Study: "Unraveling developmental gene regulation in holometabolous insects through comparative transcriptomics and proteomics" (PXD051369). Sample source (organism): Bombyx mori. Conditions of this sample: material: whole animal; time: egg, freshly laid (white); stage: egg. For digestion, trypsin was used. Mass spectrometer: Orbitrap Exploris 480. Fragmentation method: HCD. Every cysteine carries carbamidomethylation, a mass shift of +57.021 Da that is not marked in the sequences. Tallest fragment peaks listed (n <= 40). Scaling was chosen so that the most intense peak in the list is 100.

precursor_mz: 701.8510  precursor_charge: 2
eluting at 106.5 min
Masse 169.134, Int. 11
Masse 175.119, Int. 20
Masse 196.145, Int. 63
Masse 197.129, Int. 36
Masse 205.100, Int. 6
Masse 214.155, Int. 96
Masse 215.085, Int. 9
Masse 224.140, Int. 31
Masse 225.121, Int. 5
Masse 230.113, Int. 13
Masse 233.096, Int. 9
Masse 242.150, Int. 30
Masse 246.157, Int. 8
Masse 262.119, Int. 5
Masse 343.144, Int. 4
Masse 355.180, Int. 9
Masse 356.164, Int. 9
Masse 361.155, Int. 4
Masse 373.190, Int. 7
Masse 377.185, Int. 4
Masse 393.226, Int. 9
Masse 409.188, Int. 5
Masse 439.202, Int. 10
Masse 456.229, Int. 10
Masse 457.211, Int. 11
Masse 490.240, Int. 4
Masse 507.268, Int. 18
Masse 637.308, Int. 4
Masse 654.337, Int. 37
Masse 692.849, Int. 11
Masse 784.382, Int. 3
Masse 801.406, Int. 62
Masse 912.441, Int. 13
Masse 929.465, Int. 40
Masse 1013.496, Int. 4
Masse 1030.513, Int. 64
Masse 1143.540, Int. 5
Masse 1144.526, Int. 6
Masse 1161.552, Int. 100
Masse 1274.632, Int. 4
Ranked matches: {"QIMTQFFNFAR": "very strong, 99%"}
PTMs: none
Chemical formula: C65H95N17O16S
Calculated mass: 1401.6863 Da
Precursor mass error: +0.8 ppm
Cleavages seen: 10 of 10
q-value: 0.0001
Precursor neutral mass: 1401.687 Da
Peak assignments: 175.119 [y1], 205.100 [int. MT-CO], 214.155 [a2], 215.085 [int. MT-H2O], 224.140 [b2-H2O], 225.121 [b2-NH3], 230.113 [int. TQ], 233.096 [int. MT], 242.150 [b2], 246.157 [y2], 262.119 [int. FN], 343.144 [int. MTQ-H2O], 355.180 [b3-H2O], 356.164 [b3-NH3], 361.155 [int. MTQ], 373.190 [b3], 377.185 [int. TQF], 393.226 [y3], 409.188 [int. FFN], 456.229 [b4-H2O], 457.211 [b4-NH3], 490.240 [y4-NH3], 507.268 [y4], 637.308 [y5-NH3], 654.337 [y5], 692.849 [precursor-H2O(2+)], 784.382 [y6-NH3], 801.406 [y6], 912.441 [y7-NH3], 929.465 [y7], 1030.513 [y8], 1143.540 [y9-H2O], 1144.526 [y9-NH3], 1161.552 [y9], 1274.632 [y10]